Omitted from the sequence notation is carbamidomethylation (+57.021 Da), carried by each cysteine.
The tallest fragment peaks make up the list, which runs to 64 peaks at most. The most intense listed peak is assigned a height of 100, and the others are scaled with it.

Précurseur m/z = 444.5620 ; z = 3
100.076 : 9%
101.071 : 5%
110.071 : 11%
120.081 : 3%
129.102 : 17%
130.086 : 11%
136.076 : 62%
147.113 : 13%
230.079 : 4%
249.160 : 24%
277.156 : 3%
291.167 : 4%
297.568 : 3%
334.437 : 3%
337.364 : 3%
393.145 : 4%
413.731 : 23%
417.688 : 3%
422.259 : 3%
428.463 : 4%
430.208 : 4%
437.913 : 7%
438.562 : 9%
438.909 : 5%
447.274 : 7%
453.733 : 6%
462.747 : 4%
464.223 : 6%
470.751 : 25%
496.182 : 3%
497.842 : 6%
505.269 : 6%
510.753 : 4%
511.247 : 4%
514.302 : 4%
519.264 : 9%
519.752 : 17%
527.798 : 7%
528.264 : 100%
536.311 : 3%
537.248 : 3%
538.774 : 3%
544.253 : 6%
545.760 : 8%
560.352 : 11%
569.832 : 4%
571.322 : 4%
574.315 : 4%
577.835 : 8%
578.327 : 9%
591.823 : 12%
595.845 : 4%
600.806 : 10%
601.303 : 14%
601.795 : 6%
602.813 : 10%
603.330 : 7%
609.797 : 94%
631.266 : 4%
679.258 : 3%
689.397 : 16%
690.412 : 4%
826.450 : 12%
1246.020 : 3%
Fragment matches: 147.113 y1, 291.167 y3, 447.274 y4, 560.352 y5, 689.397 y6, 826.450 y7, 413.731 y7++, 470.751 y8++, 528.264 y9++, 609.797 y10++, 277.156 b2, 129.102 y1-H2O, 130.086 y1-NH3, 519.264 y9-H2O++, 519.752 y9-NH3++, 249.160 a2, 438.562 precursor-H2O+++, 230.079 N(+0.98)N internal, 496.182 N(+0.98)NHE internal, 110.071 immonium H, 136.076 immonium Y
Interpretation: LYN(+0.98)NHEIRSGK - 95%
Mods: deamidation on N3; Precursor error: +0.9 ppm; Bonds covered: 9 of 10; Protein's organism: Homo sapiens; Neutral mass: 1330.664 Da

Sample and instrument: This sample is of Homo sapiens origin. Protein cleavage by trypsin. Precursors were fragmented using HCD.